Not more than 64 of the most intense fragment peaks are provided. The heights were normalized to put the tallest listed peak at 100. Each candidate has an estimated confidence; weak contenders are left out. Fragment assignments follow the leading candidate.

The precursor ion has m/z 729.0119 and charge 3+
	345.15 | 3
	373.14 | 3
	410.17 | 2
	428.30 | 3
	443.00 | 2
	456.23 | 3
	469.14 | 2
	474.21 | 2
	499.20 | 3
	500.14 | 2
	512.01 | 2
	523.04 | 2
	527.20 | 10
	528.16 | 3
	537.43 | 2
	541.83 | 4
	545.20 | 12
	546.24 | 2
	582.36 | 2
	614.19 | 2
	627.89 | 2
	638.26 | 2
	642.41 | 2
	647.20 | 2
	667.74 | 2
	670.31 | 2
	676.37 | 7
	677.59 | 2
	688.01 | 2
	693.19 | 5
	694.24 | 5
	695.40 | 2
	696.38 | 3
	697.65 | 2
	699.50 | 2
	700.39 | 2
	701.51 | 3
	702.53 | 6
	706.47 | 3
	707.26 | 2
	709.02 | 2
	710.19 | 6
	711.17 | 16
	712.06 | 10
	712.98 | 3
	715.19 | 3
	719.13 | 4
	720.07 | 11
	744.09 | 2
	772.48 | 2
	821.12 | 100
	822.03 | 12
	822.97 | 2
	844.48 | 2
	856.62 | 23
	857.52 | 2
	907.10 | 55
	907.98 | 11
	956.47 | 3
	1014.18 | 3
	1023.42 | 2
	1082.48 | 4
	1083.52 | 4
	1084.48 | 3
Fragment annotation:
647.20,y7
772.48,y18^2
821.12,y19^2
856.62,y20^2
907.10,y21^2
956.47,y22^2
1014.18,y23^2
373.14,b4
474.21,b5
545.20,b6
499.20,b12^2
456.23,b5-H2O
527.20,b6-H2O
528.16,b6-H2O M+1
546.24,b6 M+1
Best hit: ASDVTAPGGGALSGGSRPGEGGGDR
ID confidence: very high
Elemental formula: C86H141N31O36
Theoretical neutral mass: 2184.0155 Da
Backbone bonds with an ion: 8 of 24
Order taken from the database: A1-S2, G8-L12, S13-P18, G19-R25

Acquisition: The sample was digested using trypsin. The fragmentation method was CID. Low-resolution MS/MS; allow 0.5 m/z on fragment masses.